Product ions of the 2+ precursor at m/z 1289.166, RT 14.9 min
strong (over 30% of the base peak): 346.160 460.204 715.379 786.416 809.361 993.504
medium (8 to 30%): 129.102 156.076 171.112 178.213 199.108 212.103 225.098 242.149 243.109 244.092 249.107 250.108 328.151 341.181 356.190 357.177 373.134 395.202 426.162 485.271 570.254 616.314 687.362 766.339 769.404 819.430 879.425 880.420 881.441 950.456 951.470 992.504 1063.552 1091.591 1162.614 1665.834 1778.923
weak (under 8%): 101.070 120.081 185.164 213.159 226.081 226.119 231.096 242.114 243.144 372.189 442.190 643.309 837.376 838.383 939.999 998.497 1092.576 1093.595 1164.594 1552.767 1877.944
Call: KNEIMVAPDKDYFLIVIQNPTE
P(correct): 90%
Close rivals: nothing close
Chemical formula: C117H185N27O36S | Calculated monoisotopic mass: 2576.3196 Da | Share of listed intensity explained: 43% | Bond coverage: 10 of 21 | Observed mass: 2576.317 Da
Fragment ions: 346.160 = y3; 786.416 = b7; 715.379 = b6; 460.204 = y4; 249.107 = y2; 485.271 = b4; 616.314 = b5; 328.151 = y3-H2O; 570.254 = y5-H2O; 357.177 = internal NEI; 766.339 = internal PDKDYF; 426.162 = internal DYF; 356.190 = internal IQN; 341.181 = internal PDK; 226.119 = b2-NH3; 243.144 = b2; 998.497 = b9; 372.189 = b3; 101.070 = imm(Q); 231.096 = y2-H2O; 442.190 = y4-H2O; 120.081 = imm(F)

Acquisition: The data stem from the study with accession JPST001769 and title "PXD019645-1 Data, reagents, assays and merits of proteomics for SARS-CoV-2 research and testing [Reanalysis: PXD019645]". The data also served to build spectral libraries for DIA and PRM assays of SARS-CoV-2 proteins. The proteins were cleaved with trypsin. Instrument used: Orbitrap Fusion Lumos.